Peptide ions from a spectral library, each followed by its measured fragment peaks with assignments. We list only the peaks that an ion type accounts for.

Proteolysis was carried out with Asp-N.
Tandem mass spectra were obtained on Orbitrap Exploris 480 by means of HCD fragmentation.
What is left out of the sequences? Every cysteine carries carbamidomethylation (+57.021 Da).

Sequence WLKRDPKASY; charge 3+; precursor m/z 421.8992
136.076 832 imm Y
159.077 81 int. AS
159.092 999 imm W
182.081 610 y1
226.155 242 int. PK
251.103 60 y2-H2O
269.113 266 y2
272.176 229 a2
297.192 112 int. PKA
341.687 86 b5-NH3 2+
350.200 105 b5 2+
384.224 70 int. PKAS
400.230 158 int. KRD
462.775 49 b7 2+
482.765 239 y8 2+
489.785 73 b8-NH3 2+
498.292 62 b8 2+
513.315 426 int. LKRD
530.303 65 y9-H2O 2+
539.306 395 y9 2+
541.808 70 b9 2+
547.287 56 y5-H2O
565.298 323 y5
682.367 80 b5-NH3
699.395 197 b5
Estimated confidence: almost certain, 99%

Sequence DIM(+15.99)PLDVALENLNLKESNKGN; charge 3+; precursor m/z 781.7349
183.150 240 int. PL-CO
201.123 999 a2
211.143 82 int. PL
215.103 67 int. DV
229.118 654 b2
245.096 78 int. M(+15.99)P
286.140 66 int. DVA
312.156 176 b3-CH4SO
318.178 143 y3
326.172 504 int. PLD
358.143 81 b3-H2O
358.181 116 int. IM(+15.99)P
376.154 478 b3
399.224 94 int. LDVA
425.241 211 int. PLDV
496.277 227 int. PLDVA
519.253 71 y5
648.297 172 y6
680.349 113 y12 2+
759.367 74 y7-NH3
772.409 87 y14 2+
776.394 201 y7
821.942 75 y15 2+
822.441 116 y15 2+ isotope
879.461 74 y16 2+
879.961 125 y16 2+ isotope
889.474 93 y8
890.485 100 y8 isotope
976.016 242 y18-NH3 2+
1003.521 171 y9
1116.599 68 y10
1213.616 92 y11-NH3
1230.646 252 y11
1359.690 160 y12
1472.773 154 y13
1543.809 194 y14
Estimated confidence: almost certain, 99%

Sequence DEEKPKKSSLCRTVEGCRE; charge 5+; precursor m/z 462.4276
217.083 492 a2
245.076 266 b2
304.162 224 y2
430.225 205 int. LCR
464.194 239 y3
521.216 999 y4
574.753 475 y9-H2O 2+
583.757 833 y9 2+
602.968 208 y15 3+
640.302 247 y10 2+
650.253 309 y5
727.332 289 y12 2+
727.831 339 y12 2+ isotope
791.381 305 y13 2+
Estimated confidence: almost certain, 99%